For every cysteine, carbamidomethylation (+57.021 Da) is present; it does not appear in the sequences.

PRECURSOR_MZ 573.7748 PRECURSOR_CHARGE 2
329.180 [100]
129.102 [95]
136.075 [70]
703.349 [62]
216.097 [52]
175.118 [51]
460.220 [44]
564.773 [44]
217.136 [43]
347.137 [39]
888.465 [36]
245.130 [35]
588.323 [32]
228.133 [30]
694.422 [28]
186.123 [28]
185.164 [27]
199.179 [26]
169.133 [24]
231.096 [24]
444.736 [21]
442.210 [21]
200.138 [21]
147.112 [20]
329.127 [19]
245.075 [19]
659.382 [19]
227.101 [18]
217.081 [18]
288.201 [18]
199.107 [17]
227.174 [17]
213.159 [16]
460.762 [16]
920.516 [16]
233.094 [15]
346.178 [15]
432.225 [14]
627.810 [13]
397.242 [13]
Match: EEGKDNWIR
Posterior probability: 90%
Alternatives: nothing close
Modified residues: none; Elemental formula: C49H75N15O17; Theoretical neutral mass: 1145.5465 Da; Intensity explained: 23%; Bonds covered: 5 of 8; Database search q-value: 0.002; Species: Mus musculus; Precursor neutral mass: 1145.535 Da
Annotated peaks:
y1 +R	175.118
y2 +I	288.201
y4 +NW	588.323
y5 +D	703.349
y7 +GK	888.465
y7^2	444.736
a2	231.096
precursor-H2O^2	564.773

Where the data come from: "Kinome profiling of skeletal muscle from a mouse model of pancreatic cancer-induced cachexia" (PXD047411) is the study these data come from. Origin (species): Mus musculus. Digestion protease: trypsin. Acquisition: HCD on Q Exactive HF.